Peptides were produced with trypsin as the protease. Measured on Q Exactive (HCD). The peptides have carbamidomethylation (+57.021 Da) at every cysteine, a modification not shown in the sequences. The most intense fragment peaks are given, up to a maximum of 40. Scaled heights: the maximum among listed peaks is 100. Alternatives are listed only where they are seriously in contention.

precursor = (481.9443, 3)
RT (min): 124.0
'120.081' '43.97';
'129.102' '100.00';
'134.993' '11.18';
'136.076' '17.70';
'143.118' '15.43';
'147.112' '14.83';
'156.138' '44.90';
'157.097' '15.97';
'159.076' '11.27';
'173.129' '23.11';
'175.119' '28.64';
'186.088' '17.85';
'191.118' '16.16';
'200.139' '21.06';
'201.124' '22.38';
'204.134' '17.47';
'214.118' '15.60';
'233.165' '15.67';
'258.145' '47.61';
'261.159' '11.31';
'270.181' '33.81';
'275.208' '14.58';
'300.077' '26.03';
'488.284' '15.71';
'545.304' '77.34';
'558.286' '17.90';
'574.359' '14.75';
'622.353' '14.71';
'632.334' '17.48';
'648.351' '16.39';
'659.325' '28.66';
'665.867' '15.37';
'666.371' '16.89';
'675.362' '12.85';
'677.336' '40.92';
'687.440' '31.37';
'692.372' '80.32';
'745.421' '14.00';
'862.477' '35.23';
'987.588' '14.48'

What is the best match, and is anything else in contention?
LSANANSVLEAVKK (prob. 0.99)

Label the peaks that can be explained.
{"y1-H2O": 129.102, "y1": 147.112, "a2": 173.129, "b2": 201.124, "y2": 275.208, "y5": 574.359, "y12(2+)": 622.353, "y13(2+)": 665.867, "y13(2+) isotope": 666.371, "y6": 687.440, "y9": 987.588}
Another precursor seems to contribute: VGLFGGAGVGK/2 at m/z 481.28, with b2 157.097, y2 204.134, b3 270.181, y6 488.284, y7 545.304, y8 692.372, y10 862.477